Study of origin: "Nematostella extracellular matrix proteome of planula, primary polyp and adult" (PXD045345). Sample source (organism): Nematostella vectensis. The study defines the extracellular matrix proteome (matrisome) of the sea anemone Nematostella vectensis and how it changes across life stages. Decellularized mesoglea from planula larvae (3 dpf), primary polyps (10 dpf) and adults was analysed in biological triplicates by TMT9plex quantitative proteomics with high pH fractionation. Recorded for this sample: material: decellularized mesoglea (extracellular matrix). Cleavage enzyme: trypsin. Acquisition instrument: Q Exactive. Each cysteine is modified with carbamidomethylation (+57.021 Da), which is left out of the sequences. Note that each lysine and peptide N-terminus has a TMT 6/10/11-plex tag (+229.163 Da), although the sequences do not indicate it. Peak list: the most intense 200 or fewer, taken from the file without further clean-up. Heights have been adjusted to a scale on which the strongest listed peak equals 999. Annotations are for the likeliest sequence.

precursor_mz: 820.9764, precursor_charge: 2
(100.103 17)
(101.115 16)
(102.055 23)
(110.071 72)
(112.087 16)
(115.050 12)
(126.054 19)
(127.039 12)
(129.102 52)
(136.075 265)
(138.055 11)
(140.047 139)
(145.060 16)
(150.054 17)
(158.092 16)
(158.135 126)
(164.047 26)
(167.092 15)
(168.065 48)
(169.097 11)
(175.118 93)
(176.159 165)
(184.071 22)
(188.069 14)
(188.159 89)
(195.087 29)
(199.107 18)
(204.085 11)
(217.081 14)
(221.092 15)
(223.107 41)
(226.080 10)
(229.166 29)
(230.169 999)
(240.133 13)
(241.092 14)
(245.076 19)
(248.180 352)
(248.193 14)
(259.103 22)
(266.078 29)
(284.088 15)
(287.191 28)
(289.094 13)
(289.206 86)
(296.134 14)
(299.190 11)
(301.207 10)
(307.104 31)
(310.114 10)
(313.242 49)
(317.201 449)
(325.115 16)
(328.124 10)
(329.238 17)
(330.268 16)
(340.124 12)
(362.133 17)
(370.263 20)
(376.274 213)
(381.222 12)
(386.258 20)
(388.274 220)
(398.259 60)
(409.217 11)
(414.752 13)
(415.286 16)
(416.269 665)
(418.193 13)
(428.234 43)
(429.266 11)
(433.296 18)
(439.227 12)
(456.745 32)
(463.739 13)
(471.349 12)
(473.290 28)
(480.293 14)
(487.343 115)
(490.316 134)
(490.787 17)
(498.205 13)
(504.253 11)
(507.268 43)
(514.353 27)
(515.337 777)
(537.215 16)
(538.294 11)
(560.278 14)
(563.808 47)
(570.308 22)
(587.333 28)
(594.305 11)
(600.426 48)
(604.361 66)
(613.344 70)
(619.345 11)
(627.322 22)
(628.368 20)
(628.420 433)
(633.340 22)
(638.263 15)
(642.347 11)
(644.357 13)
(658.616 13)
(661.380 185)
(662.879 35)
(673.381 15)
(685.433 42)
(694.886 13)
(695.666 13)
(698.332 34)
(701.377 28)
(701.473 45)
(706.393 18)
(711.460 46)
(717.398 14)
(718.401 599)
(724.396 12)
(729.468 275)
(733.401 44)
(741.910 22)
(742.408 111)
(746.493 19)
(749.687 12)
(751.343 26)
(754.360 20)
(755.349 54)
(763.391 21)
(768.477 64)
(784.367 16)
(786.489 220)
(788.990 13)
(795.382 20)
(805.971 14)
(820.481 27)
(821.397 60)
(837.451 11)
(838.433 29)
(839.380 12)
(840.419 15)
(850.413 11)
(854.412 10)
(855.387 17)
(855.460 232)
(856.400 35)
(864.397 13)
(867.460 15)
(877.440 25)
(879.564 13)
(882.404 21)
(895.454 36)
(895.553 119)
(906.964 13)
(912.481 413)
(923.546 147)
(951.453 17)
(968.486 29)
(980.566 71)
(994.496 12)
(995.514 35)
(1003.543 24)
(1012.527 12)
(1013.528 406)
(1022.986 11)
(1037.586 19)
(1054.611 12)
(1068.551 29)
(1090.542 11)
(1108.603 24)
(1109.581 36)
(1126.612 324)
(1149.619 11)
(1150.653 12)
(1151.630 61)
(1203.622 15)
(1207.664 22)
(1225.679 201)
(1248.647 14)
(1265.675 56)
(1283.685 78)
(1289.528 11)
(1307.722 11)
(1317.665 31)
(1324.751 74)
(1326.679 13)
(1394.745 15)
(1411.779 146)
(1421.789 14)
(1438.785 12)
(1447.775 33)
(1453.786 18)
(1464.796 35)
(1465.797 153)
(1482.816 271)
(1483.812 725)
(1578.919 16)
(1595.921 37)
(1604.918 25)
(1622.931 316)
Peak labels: 376.274 -> y1; 490.316 -> y2; 604.361 -> y3; 661.380 -> y4; 718.401 -> y5; 855.460 -> y6; 428.234 -> y6++; 912.481 -> y7; 456.745 -> y7++; 1013.528 -> y8; 507.268 -> y8++; 1126.612 -> y9; 563.808 -> y9++; 1225.679 -> y10; 613.344 -> y10++; 1324.751 -> y11; 662.879 -> y11++; 317.201 -> b1; 416.269 -> b2; 515.337 -> b3; 628.420 -> b4; 729.468 -> b5; 786.489 -> b6; 923.546 -> b7; 980.566 -> b8; 490.787 -> b8++; 1037.586 -> b9; 1151.630 -> b10; 1265.675 -> b11; 633.340 -> b11++; 473.290 -> y2-NH3; 587.333 -> y3-NH3; 644.357 -> y4-NH3; 701.377 -> y5-NH3; 838.433 -> y6-NH3; 895.454 -> y7-NH3; 995.514 -> y8-H2O; 1108.603 -> y9-H2O; 1109.581 -> y9-NH3; 1207.664 -> y10-H2O; 1307.722 -> y11-NH3; 398.259 -> b2-H2O; 711.460 -> b5-H2O; 768.477 -> b6-H2O; 1248.647 -> b11-NH3; 289.206 -> a1; 388.274 -> a2; 487.343 -> a3; 600.426 -> a4; 701.473 -> a5; 895.553 -> a7; 115.050 -> int(GG); 167.092 -> int(GH-CO); 195.087 -> int(GH); 296.134 -> int(TGH); 409.217 -> int(LTGH); 110.071 -> imm. H; 230.169 -> whole tag
Peptide call: SVVLTGHGGNNK
How sure: firm
Other contenders: nothing close
Elemental formula: C65[13C]8H123N19[15N]2O21 | Monoisotopic mass: 1639.9411 Da | Precursor mass error: -1.8 ppm | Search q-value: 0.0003 | Taxon: Nematostella vectensis | Measured neutral mass: 1639.938 Da | Residues the ladder does not order: none